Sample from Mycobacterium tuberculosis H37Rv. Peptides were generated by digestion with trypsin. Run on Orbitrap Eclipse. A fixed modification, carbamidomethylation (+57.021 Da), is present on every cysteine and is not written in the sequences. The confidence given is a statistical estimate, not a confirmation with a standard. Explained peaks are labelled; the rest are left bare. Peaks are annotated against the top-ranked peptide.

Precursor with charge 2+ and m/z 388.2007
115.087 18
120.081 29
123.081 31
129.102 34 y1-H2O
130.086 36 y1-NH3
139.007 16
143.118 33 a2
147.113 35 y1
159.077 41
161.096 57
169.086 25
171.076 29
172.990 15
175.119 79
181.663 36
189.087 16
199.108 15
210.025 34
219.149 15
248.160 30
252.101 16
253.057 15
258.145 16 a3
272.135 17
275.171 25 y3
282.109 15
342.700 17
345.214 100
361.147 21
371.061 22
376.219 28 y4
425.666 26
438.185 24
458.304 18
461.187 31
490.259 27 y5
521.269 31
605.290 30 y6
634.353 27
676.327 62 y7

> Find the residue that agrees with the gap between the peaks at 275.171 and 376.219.
The peaks are 101.048 apart, matching threonine (T) with residue mass 101.048.

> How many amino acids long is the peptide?
It has 8 residues.

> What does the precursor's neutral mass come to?
First m/z − 1.00728, then × 2: 774.387 Da.

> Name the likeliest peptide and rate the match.
VADNTGAK
How sure: very strong
Also possible: none